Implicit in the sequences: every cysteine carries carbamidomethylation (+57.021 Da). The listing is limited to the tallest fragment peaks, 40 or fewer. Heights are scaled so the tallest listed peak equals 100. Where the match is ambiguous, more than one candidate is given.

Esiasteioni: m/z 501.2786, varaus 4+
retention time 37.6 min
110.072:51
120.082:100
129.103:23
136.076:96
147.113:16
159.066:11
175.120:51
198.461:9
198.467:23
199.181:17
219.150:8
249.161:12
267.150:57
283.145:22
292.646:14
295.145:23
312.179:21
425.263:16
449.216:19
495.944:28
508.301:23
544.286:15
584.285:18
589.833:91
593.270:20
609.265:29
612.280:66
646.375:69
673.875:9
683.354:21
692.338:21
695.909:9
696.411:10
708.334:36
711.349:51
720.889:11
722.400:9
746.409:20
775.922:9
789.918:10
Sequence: ERYYVLYIRPSHIHR (prob. 99%)
Monoisotopic mass: 2001.0697 Da | Intensity explained: 55% | Observed mass: 2001.085 Da
Peak identities:
immonium Y: 136.08
y9^2+: 589.83
y10^2+: 646.38
b4: 612.28
immonium H: 110.07
b5: 711.35
y1: 175.12
y8^2+: 508.30
y2: 312.18
a5: 683.35
y6: 746.41
b3: 449.22
a4: 584.29
y3: 425.26
b11^2+: 720.89
y11^2+ iso1: 696.41
y11^2+: 695.91

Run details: The sample derives from Homo sapiens. Protein cleavage by trypsin. The experiment used HCD for fragmentation.